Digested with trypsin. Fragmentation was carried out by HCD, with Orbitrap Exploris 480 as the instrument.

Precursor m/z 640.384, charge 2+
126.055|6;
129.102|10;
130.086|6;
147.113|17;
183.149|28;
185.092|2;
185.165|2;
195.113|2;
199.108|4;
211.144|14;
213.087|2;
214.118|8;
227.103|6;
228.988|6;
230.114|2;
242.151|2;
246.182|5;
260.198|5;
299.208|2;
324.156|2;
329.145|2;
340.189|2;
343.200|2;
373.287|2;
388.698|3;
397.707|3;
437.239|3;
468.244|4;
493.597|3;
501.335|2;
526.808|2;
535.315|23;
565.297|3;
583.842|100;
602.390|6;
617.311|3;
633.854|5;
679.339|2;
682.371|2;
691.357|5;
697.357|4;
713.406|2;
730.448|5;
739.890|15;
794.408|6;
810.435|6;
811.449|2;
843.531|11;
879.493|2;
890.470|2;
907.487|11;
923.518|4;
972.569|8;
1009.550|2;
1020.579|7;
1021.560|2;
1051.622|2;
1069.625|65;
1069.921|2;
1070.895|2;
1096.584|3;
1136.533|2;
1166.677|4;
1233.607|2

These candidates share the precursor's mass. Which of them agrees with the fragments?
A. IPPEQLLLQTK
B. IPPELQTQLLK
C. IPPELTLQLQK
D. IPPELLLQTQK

B, that is, IPPELQTQLLK. Counting the matched b and y ions gives 11 for A, 16 for B, 10 for C and 10 for D.

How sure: confident, 99%
Marked peaks:
147.113  y_1
260.198  y_2
373.287  y_3
501.335  y_4
602.390  y_5
730.448  y_6
843.531  y_7
972.569  y_8
1069.625  y_9
535.315  y_9++
1166.677  y_10
583.842  y_10++
211.144  b_2
437.239  b_4
907.487  b_8
1020.579  b_9
129.102  y_1-H2O
130.086  y_1-NH3
1051.622  y_9-H2O
526.808  y_9-NH3++
890.470  b_8-NH3
183.149  a_2
879.493  a_8
195.113  PP internal
199.108  PE-CO internal
227.103  PE internal
230.114  QT internal
242.151  LQ internal
324.156  PPE internal
340.189  PEL internal
343.200  LQT internal
468.244  PELQ internal
565.297  PPELQ internal
697.357  PELQTQ internal